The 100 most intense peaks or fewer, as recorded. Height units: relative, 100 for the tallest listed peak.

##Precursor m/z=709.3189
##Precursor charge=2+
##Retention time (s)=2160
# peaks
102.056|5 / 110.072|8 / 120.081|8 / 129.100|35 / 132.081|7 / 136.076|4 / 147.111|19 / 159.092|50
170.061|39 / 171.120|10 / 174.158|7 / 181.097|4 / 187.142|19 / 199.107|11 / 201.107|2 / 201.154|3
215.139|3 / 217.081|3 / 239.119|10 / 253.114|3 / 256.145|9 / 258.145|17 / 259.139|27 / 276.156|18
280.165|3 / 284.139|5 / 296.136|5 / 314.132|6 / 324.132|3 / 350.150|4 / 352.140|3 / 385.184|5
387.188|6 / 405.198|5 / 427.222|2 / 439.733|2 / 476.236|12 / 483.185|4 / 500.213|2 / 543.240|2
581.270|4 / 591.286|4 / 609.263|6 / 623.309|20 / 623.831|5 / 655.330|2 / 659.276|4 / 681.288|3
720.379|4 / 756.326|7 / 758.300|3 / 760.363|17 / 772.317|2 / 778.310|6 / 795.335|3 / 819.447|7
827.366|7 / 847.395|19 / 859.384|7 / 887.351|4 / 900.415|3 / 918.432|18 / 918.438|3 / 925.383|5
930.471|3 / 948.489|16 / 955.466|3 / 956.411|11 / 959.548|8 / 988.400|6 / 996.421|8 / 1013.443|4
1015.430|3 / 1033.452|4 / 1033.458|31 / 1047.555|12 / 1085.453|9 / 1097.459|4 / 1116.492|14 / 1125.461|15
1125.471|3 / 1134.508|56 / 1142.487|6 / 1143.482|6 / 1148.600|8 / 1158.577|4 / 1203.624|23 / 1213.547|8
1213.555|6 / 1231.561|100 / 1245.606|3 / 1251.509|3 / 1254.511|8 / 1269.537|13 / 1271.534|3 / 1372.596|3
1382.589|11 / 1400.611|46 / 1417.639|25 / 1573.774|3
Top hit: WPTDASHFAEEK
Assignment confidence: 99%
Elemental formula: C64H88N16O21
Calculated monoisotopic mass: 1416.6310 Da
Error: -5.5 ppm
Bond coverage: 11 of 11
Measured neutral mass: 1416.623 Da
Peptide ends: one end was not made by the enzyme
Residues whose order the peaks leave open: none
Fragment ions:
1231.56	y11
1134.51	y10
159.09	imm(W)
1033.46	y9
1417.64	p
623.31	y5
147.11	y1
847.40	y7
918.43	y8
276.16	y2
258.15	y2-H2O
760.36	y6
1116.49	y10-H2O
476.24	y4
199.11	int PT
256.15	a2
110.07	imm(H)
1213.55	y11-H2O
120.08	imm(F)
387.19	y3-H2O
609.26	int PTDASH
1142.49	b10
1143.48	b10 isotope
314.13	int PTD
385.18	b3
405.20	y3
102.06	imm(E)
296.14	int ASH
284.14	b2
1013.44	b9
181.10	int PT-H2O
1271.53	b11
795.34	b7
900.42	y8-H2O
217.08	int TD
500.21	b4

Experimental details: Protein cleavage by trypsin.